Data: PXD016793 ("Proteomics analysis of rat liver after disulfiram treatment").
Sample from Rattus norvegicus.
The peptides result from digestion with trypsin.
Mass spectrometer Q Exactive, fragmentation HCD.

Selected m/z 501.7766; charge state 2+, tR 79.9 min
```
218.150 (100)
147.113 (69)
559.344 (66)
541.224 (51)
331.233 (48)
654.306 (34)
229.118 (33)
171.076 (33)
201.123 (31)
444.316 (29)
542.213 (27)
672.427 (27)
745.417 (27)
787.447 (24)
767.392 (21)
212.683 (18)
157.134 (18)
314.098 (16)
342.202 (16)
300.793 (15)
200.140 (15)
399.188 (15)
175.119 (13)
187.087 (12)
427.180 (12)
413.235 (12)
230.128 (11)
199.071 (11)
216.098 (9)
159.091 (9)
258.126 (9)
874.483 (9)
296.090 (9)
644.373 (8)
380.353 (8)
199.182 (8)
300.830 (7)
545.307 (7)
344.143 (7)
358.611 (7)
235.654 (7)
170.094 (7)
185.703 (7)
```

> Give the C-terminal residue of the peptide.
K = lysine.

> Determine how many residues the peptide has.
Peptide length = 9 residues.

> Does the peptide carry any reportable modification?
No, there is none to report.

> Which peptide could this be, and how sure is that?
QSDLDILAK
Reliability: almost certain, 99%

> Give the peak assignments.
[(147.113, "y1"), (199.071, "b2-NH3"), (200.140, "y2-H2O"), (201.123, "y2-NH3"), (216.098, "b2"), (218.150, "y2"), (229.118, "int DL"), (314.098, "b3-NH3"), (331.233, "y3"), (342.202, "int LDI"), (344.143, "int DLD"), (413.235, "int DILA"), (427.180, "b4-NH3"), (444.316, "y4"), (541.224, "b5-H2O"), (542.213, "b5-NH3"), (559.344, "y5"), (654.306, "b6-H2O"), (672.427, "y6"), (767.392, "b7-H2O"), (787.447, "y7"), (874.483, "y8")]

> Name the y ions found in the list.
y1, y2, y3, y4, y5, y6, y7 and y8.